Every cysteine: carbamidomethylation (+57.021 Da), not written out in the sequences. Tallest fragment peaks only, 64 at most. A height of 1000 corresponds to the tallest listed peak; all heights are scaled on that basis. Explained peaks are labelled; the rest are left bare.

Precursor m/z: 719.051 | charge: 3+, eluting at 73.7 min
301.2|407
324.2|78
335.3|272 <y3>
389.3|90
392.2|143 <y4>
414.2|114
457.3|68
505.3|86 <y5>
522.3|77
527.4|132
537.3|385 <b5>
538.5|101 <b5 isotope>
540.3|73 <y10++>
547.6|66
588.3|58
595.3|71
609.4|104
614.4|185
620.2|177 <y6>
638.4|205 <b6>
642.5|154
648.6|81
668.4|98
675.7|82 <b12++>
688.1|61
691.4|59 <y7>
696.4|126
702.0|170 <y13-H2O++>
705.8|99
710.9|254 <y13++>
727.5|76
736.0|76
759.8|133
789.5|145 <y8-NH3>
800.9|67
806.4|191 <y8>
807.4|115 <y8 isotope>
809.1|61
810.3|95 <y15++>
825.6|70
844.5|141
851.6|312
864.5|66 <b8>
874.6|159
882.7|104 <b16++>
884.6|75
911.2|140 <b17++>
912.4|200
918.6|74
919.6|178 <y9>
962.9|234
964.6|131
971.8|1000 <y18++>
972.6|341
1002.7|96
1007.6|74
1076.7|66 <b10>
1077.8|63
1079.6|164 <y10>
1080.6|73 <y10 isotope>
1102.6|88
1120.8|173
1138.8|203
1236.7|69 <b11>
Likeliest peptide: NVPLITPELVCLDADLGSTK
Est. probability: 99%
Calculated monoisotopic mass: 2154.1242 Da
Cleavages seen: 13 of 19
Protein's organism: Cutibacterium granulosum
Observed mass: 2154.131 Da

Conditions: Species: Cutibacterium granulosum DSM 20700. Peptides were produced with trypsin as the protease. Fragmentation by CID; spectra measured on Orbitrap Fusion Lumos. Low-resolution MS/MS; allow 0.5 m/z on fragment masses.